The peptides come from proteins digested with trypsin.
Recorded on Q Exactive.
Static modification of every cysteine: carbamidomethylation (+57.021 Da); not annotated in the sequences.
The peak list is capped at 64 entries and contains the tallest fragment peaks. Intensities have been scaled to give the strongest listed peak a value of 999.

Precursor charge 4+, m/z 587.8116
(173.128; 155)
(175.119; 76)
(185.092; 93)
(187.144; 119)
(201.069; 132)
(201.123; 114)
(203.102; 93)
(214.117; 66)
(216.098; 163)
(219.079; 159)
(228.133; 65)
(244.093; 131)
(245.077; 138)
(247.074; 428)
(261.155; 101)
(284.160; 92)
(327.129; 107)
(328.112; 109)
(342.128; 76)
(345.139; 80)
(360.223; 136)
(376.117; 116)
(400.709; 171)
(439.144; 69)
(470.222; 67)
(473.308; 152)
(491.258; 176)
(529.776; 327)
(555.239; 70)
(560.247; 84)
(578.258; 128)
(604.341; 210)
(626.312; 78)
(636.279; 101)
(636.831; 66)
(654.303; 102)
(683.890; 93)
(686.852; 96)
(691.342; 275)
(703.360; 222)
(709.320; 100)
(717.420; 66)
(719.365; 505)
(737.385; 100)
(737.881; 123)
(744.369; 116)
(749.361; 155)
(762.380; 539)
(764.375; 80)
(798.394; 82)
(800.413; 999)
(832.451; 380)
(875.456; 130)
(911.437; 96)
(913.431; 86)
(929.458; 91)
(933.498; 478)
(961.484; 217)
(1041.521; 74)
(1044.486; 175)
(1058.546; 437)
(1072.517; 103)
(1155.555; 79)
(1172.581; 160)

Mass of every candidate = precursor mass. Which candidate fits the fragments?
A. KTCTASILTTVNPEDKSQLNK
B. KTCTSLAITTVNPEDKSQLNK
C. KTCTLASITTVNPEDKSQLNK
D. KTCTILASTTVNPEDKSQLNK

The answer is B, KTCTSLAITTVNPEDKSQLNK. Matched b and y ions stand at 11 for A, 13 for B, 11 for C and 10 for D.

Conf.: 99%
Assigned peaks: b(7)+ (762.380), y(9)+ (1058.546), y(7)+ (832.451), y(9)++ (529.776), b(6)+ (691.342), y(8)+ (961.484), y(10)+ (1172.581), b(8)+ (875.456), b(5)+ (578.258), y(13)++ iso1 (737.881), b(7)-H2O+ (744.369), y(2)+ (261.155), y(13)++ (737.385), y(12)++ (686.852), b(5)-H2O+ (560.247), y(10)-NH3+ (1155.555), internal-PED (342.128), y(9)-NH3+ (1041.521), internal-PEDK (470.222), y(6)+ (717.420), b(12)-H2O++ (636.831)